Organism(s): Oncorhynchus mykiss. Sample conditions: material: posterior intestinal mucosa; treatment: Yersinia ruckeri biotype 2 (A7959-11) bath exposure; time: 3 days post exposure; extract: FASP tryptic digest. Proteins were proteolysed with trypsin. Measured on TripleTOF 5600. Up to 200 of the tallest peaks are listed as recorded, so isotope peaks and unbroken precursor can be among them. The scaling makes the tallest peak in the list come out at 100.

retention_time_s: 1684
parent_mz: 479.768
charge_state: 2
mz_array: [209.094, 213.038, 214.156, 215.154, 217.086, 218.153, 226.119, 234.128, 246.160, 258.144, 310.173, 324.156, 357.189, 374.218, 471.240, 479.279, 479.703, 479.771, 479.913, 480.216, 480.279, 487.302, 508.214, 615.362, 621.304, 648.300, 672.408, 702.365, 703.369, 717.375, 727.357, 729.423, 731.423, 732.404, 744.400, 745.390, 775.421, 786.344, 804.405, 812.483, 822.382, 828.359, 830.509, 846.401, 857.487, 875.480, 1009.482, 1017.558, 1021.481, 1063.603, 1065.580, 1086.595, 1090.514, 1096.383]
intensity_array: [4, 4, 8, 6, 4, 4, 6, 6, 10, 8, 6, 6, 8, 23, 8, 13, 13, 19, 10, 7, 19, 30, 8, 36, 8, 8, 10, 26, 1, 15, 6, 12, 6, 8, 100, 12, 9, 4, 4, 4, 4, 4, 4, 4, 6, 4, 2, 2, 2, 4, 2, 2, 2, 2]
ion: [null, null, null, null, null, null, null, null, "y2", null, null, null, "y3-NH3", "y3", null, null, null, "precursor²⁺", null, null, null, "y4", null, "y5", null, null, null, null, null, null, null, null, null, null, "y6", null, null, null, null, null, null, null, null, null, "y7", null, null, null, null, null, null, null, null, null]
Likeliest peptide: TLEQIQAR (firm)
Molecular formula: C40H71N13O14
Share of listed intensity explained: 42%
Bonds covered: 6 of 7
Order not fixed by the main ion series: A7-R8